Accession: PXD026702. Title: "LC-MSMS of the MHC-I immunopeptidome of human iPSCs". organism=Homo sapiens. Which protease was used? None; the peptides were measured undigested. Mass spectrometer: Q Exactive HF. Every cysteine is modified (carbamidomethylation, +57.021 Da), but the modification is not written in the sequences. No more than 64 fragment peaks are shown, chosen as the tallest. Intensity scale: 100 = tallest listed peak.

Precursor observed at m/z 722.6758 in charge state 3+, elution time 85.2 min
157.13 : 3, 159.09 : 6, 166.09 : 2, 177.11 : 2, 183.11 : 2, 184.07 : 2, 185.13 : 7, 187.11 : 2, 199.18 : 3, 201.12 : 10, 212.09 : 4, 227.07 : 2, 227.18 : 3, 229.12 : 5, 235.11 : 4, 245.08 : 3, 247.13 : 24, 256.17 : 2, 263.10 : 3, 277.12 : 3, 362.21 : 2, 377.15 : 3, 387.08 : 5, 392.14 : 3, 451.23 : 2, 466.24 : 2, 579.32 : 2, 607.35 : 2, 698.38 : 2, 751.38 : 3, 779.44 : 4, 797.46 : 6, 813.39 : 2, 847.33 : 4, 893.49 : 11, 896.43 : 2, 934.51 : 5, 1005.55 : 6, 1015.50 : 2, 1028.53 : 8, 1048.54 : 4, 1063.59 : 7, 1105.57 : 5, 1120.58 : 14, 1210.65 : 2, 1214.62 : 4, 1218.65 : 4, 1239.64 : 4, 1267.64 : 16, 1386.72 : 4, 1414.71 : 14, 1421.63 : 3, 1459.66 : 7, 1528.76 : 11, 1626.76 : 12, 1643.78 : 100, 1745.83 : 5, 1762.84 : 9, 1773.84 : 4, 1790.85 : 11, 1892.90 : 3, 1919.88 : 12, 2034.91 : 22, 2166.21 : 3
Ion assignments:
247.13,y2
185.13,b2
256.17,b3
698.38,b7
797.46,b8
934.51,b9
1005.55,b10
1120.58,b11
1267.64,b12
1414.71,b13
1528.76,b14
1643.78,b15
1790.85,b16
1919.88,b17
2034.91,b18
229.12,y2-H2O
779.44,b8-H2O
1626.76,b15-NH3
813.39,b15-H2O^2
1773.84,b16-NH3
157.13,a2
1386.72,a13
1762.84,a16
227.07,int(ED-H2O)
235.11,int(DF-CO)
245.08,int(ED)
263.10,int(DF)
277.12,int(FE)
377.15,int(FND)
392.14,int(DFE)
Top hit: LAANEKAVHADFFNDFEDL
Probability correct: 0.99
Modifications: none; Chemical formula: C98H140N24O32; Mass error: -0.5 ppm; Intensity explained: 71%; Cleavages seen: 14 of 18; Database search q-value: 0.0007; Organism: Homo sapiens; Observed mass: 2165.006 Da